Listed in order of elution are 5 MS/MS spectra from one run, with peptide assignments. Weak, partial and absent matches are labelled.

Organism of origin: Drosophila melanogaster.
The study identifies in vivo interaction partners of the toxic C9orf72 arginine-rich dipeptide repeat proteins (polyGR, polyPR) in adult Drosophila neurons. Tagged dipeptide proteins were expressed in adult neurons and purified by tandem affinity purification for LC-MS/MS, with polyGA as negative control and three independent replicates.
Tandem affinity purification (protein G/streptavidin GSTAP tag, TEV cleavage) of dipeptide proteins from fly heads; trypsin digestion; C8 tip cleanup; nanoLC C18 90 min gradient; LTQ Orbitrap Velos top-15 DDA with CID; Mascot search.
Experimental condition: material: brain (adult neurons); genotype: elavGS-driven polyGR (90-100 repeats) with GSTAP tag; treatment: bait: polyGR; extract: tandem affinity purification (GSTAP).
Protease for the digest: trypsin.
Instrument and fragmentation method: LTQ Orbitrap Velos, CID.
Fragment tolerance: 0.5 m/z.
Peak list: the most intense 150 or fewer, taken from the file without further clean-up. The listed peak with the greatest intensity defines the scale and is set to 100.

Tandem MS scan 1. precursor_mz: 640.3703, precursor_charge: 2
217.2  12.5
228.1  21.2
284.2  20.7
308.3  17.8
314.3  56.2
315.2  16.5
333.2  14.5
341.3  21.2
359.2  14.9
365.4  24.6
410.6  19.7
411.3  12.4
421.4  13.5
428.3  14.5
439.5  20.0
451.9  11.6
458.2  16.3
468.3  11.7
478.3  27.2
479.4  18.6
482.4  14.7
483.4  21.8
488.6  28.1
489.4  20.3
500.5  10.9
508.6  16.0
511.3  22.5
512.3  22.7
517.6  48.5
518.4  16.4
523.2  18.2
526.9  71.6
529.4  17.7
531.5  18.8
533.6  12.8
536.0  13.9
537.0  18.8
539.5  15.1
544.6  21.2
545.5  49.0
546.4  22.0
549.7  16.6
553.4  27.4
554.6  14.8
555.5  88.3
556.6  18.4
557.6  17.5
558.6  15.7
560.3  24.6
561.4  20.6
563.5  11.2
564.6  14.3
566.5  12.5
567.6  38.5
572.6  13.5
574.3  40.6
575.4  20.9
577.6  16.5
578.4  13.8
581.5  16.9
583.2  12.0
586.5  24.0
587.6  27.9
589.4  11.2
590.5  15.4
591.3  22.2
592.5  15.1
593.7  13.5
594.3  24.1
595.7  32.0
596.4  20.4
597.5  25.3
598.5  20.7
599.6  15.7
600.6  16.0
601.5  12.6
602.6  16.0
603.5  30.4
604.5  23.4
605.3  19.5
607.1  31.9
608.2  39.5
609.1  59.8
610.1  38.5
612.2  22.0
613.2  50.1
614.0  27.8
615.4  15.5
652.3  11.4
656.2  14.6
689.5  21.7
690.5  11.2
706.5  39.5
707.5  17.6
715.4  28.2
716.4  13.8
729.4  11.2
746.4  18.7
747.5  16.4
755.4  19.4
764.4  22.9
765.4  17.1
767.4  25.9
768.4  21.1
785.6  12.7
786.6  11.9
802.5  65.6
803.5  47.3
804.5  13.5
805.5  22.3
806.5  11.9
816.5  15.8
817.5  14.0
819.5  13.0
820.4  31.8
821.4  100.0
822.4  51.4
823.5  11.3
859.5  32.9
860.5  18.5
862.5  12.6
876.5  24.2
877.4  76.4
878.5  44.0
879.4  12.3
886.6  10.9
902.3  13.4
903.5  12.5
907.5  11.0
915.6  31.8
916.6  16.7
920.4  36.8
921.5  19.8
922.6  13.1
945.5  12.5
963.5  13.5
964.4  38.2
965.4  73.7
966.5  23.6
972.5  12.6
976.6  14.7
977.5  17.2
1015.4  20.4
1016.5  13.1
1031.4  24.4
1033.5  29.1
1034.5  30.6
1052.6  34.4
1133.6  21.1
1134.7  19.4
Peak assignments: [(478.3, "b4"), (555.5, "y9^2+"), (574.3, "y5"), (591.3, "b5"), (689.5, "y6"), (690.5, "y6 isotope"), (706.5, "b6"), (707.5, "b6 isotope"), (802.5, "y7"), (816.5, "b7-H2O"), (915.6, "y8"), (916.6, "y8 isotope"), (945.5, "b8-H2O"), (963.5, "b8"), (1034.5, "b9"), (1133.6, "b10")]
Suggested sequence: AVH(cam)ILDKEAVK, probability 0.40; or (cam)-AVHILDKEAVK, probability 0.20
The peaks do not settle the modification site.

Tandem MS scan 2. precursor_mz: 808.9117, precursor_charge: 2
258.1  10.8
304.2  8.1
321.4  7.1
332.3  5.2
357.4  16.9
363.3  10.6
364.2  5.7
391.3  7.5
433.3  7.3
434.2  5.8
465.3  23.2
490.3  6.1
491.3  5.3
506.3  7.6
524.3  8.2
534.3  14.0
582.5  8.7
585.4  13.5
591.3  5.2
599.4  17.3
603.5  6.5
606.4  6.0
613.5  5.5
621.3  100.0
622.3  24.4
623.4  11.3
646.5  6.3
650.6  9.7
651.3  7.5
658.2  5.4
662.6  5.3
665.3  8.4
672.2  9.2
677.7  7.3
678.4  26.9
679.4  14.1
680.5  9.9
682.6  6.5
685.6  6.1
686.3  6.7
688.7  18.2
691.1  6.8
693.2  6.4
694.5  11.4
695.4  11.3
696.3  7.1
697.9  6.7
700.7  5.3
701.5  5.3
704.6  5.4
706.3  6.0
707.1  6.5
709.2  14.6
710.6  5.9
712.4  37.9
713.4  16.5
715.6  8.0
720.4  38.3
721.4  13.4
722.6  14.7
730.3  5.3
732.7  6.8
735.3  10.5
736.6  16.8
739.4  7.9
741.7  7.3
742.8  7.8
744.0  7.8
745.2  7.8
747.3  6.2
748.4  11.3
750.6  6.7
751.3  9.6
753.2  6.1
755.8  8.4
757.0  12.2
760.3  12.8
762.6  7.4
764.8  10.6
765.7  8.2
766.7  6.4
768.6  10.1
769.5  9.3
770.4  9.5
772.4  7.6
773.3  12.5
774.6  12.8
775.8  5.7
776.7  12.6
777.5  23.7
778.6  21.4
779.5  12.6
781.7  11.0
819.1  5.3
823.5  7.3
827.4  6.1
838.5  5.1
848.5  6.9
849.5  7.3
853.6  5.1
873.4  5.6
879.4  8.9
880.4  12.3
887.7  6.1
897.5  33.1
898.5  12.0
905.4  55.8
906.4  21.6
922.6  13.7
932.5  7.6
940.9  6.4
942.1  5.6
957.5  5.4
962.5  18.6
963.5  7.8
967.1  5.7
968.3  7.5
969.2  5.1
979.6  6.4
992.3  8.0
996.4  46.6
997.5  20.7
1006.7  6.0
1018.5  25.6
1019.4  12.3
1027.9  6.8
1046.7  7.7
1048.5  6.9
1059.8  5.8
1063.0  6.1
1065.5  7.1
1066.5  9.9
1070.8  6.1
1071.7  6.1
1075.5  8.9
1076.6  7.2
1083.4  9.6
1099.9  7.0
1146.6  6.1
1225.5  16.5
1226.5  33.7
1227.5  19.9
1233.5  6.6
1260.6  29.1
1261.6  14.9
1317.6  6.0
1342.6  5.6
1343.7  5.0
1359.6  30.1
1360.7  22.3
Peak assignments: [(258.1, "b2"), (304.2, "y2"), (433.3, "y3"), (534.3, "y4"), (599.4, "b5"), (621.3, "y5"), (622.3, "y5 isotope"), (694.5, "b6-H2O"), (712.4, "b6"), (713.4, "b6 isotope"), (720.4, "y6"), (721.4, "y6 isotope"), (773.3, "y7-H2O"), (879.4, "b8-H2O"), (880.4, "b8-NH3"), (897.5, "b8"), (898.5, "b8 isotope"), (905.4, "y8"), (906.4, "y8 isotope"), (979.6, "b9-NH3"), (996.4, "b9"), (997.5, "b9 isotope"), (1018.5, "y9"), (1019.4, "y9 isotope"), (1065.5, "b10-H2O"), (1066.5, "b10-NH3"), (1146.6, "y10"), (1260.6, "y11"), (1261.6, "y11 isotope"), (1359.6, "y12"), (1360.7, "y12 isotope")]
Suggested sequence: (cam)-TVVNQLNAVSTEER, probability 0.70

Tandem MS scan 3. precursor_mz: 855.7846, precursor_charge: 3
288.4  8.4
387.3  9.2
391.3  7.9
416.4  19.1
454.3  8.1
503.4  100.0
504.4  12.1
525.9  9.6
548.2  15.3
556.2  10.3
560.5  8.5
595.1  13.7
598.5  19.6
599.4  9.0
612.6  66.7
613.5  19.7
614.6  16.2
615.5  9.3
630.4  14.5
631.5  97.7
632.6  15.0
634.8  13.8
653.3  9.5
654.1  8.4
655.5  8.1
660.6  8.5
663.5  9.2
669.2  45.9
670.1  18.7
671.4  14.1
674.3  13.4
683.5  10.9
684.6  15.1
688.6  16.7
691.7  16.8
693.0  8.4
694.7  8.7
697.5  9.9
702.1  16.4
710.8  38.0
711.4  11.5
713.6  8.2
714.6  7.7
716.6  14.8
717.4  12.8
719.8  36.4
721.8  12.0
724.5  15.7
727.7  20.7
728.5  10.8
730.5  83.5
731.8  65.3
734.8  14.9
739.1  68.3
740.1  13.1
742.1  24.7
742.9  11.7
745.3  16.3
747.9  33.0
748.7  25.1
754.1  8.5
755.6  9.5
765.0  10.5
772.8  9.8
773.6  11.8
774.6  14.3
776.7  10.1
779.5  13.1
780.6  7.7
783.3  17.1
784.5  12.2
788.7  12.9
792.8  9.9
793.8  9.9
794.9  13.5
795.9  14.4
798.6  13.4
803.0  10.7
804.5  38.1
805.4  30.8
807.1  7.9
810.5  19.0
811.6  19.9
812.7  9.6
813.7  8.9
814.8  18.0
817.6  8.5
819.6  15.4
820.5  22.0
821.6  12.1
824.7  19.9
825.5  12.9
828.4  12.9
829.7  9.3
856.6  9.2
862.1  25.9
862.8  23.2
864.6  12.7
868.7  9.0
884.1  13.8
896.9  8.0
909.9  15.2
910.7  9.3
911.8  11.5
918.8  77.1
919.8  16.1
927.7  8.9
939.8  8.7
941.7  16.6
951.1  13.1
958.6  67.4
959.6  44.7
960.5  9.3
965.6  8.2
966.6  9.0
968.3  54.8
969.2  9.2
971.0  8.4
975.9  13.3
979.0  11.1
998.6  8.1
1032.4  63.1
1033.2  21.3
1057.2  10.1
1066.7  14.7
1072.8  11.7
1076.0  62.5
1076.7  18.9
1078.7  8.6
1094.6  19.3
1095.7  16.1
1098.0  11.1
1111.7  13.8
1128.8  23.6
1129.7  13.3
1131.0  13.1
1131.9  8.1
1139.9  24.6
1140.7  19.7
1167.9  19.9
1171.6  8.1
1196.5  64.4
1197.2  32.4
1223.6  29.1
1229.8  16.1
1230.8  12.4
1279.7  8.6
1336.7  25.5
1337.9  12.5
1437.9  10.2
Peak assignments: [(288.4, "y2"), (416.4, "y3"), (503.4, "y4"), (504.4, "y4 isotope"), (612.6, "b10^2+"), (631.5, "y5"), (632.6, "y5 isotope"), (669.2, "b11^2+"), (719.8, "b12^2+"), (730.5, "y6"), (739.1, "b13-H2O^2+"), (747.9, "b13^2+"), (804.5, "b14^2+"), (862.1, "b15^2+"), (864.6, "b7"), (918.8, "b16^2+"), (958.6, "y8"), (959.6, "y8 isotope"), (965.6, "b8"), (968.3, "b17^2+"), (1032.4, "b18^2+"), (1076.0, "b19^2+"), (1094.6, "b9"), (1095.7, "b9 isotope"), (1128.8, "y10"), (1129.7, "y10 isotope"), (1139.9, "b20^2+"), (1196.5, "b21^2+"), (1223.6, "b10"), (1229.8, "y11"), (1230.8, "y11 isotope"), (1336.7, "b11"), (1437.9, "b12")]
Suggested sequence: LQVEH(cam)TVTEEITGIDLVQSQIR, probability 0.35; or LQVE(cam)HTVTEEITGIDLVQSQIR, probability 0.15; or (cam)-LQVEHTVTEEITGIDLVQSQIR, probability 0.10
The peaks do not settle the modification site.

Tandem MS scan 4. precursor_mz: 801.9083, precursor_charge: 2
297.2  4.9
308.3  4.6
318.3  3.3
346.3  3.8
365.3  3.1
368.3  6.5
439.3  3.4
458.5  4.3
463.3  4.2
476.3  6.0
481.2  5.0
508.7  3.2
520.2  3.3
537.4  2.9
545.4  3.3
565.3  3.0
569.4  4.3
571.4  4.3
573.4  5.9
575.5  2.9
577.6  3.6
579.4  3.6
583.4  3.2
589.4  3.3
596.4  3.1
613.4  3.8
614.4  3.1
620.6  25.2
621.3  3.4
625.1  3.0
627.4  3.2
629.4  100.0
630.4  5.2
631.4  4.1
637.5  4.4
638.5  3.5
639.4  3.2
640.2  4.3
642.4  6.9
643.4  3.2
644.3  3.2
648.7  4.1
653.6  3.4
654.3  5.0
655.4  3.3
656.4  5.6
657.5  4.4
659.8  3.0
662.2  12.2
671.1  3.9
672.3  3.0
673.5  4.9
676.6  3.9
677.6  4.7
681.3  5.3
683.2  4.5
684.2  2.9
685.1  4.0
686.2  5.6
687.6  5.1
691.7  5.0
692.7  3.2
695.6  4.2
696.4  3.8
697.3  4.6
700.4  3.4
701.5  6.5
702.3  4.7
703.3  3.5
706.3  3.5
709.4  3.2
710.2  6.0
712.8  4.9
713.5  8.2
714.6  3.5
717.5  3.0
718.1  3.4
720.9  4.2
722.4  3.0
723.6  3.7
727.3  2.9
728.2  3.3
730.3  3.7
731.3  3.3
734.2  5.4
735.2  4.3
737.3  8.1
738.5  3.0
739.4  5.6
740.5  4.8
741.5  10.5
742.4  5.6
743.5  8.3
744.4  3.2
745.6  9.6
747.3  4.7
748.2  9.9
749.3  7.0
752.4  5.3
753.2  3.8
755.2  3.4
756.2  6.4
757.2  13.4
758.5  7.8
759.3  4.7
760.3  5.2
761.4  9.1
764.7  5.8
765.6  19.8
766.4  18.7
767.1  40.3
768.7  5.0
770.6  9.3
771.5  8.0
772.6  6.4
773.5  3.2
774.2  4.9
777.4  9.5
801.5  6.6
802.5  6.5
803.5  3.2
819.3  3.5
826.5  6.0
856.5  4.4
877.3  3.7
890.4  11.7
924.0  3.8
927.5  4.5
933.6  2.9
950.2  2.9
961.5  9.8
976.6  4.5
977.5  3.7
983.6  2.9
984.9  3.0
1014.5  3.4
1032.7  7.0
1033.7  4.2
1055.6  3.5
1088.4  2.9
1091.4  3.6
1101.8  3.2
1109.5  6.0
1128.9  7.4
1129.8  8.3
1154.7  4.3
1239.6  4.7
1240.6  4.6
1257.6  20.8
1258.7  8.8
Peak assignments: [(476.3, "y4"), (620.6, "y12-H2O^2+"), (629.4, "y12^2+"), (642.4, "b6"), (643.4, "b6 isotope"), (662.2, "y6"), (713.5, "b7"), (714.6, "b7 isotope"), (777.4, "y7"), (826.5, "b8"), (890.4, "y8"), (961.5, "y9"), (1014.5, "y10-H2O"), (1239.6, "y12-H2O"), (1257.6, "y12"), (1258.7, "y12 isotope")]
Suggested sequence: (fo)-FGIPQAAIDSVNTNK, probability 0.85
Precursor error: -1.8 ppm | Intensity explained: 26%

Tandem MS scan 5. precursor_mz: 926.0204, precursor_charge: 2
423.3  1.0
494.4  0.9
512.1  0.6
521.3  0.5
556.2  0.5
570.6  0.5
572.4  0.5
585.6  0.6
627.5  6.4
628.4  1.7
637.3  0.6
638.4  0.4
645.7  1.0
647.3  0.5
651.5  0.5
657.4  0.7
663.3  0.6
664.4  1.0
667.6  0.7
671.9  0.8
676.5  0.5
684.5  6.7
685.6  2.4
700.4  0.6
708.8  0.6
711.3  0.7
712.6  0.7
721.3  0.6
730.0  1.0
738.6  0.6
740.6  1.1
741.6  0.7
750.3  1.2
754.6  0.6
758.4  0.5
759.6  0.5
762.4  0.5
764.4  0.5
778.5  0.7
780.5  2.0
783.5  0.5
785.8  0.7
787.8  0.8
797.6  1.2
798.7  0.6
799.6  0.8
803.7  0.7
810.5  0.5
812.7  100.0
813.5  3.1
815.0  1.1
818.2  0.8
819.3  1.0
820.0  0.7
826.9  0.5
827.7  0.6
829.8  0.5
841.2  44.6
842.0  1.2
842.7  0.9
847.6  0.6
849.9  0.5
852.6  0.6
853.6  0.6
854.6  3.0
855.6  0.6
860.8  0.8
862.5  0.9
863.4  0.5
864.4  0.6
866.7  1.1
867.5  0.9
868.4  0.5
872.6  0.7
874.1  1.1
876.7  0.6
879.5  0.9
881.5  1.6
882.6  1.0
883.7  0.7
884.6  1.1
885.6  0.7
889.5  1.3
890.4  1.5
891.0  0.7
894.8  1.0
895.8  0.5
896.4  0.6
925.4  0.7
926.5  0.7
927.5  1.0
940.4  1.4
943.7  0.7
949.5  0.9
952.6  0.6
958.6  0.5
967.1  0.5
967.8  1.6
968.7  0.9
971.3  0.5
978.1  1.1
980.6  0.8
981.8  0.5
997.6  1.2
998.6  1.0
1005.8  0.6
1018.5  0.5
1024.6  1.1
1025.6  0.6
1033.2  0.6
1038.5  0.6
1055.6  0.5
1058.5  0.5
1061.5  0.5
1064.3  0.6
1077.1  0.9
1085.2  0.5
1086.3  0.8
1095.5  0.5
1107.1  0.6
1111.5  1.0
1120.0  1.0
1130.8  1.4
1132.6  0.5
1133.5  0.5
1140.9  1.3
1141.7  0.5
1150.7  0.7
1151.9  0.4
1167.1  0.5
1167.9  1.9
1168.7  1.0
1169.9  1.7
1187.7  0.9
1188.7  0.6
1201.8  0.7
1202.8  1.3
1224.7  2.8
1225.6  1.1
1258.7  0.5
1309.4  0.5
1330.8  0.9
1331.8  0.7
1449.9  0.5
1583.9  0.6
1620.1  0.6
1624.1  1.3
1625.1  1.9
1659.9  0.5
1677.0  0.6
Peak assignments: [(627.5, "y5"), (628.4, "y5 isotope"), (812.7, "y14^2+"), (854.6, "y7"), (855.6, "y7 isotope"), (1224.7, "b11"), (1225.6, "b11 isotope")]
Suggested sequence: (cam)-GLPPVEAYLNIPELIR, probability 0.35